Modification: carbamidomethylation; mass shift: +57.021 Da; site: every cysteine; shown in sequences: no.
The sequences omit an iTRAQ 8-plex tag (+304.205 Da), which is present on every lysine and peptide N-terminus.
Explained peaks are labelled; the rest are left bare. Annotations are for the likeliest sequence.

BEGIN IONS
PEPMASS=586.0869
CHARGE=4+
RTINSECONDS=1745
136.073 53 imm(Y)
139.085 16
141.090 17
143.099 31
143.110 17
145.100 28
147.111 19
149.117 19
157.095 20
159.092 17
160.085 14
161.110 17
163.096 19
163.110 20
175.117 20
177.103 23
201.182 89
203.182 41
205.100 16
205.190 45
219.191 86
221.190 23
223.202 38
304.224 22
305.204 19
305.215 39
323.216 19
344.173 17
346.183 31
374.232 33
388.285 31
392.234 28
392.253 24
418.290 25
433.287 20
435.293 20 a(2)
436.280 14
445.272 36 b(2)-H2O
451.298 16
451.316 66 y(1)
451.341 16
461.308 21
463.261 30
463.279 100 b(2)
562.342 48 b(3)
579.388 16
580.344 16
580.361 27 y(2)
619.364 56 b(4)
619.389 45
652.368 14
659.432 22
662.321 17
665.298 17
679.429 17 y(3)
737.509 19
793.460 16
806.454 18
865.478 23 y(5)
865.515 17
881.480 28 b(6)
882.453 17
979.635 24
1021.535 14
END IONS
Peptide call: SAVGFDYKGEVEK
Match confidence: very strong
Modified residues: only the fixed ones | Molecular formula: C85[13C]21H169N24[15N]3O31 | Calculated mass: 2340.3093 Da | Backbone bonds with an ion: 8 of 12 | Protein: SH3 domain-containing protein (HCLS1, A0ABI7YSE6) | Position in protein: 134-146 | Organism: Felis catus | Residues whose order the peaks leave open: S1-A2, F5-D6, Y7-K8, G9-E10

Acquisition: Source organism: Felis catus. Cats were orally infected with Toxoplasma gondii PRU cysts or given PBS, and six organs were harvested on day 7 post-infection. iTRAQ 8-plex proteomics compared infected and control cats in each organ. Sample details: time: 7 days post-infection. Cleavage enzyme: trypsin. Spectra from TripleTOF 5600.